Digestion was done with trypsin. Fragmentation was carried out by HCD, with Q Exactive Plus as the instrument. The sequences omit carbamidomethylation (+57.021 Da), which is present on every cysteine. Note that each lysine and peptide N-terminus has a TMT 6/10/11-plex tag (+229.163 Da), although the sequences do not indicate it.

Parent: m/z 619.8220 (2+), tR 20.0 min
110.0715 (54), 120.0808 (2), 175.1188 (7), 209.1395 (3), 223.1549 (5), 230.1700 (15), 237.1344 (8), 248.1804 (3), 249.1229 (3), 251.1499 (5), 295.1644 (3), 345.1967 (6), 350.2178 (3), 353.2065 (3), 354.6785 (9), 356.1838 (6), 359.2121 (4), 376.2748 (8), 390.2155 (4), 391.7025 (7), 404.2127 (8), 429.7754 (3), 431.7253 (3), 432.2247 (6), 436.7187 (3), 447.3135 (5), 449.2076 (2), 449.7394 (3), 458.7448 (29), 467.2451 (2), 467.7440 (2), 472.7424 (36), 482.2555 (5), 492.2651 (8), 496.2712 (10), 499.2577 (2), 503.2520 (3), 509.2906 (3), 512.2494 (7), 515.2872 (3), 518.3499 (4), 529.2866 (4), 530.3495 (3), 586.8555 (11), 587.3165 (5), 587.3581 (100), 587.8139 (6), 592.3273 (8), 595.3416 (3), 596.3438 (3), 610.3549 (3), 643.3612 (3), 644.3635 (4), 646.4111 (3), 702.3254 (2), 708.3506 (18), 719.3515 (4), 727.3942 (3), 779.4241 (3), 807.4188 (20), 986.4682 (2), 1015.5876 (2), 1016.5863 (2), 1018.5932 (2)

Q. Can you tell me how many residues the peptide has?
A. Length: 8 residues.

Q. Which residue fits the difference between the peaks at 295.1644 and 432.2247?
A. Observed 137.0603, residue mass 137.0589, matched to histidine (H).

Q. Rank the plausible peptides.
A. EHPDVHIY
Match confidence: probable
Competing matches: nothing close

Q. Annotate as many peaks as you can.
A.
H immonium	110.0715
whole tag	230.1700
y2+	295.1644
int VHI	350.2178
b4++	354.6785
b1+	359.2121
b5++	404.2127
y3+	432.2247
b6++	472.7424
b2+	496.2712
b7++	529.2866
b4+	708.3506
a5+	779.4241
b5+	807.4188

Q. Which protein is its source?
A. Uracil phosphoribosyltransferase (upp, A0A6P1ZEZ9), residues 171 to 178.

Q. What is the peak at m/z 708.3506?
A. That's b4+ at m/z 708.3506, in other words the first 4 residues (EHPD), charge 1+.

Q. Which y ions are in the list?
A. y2 and y3.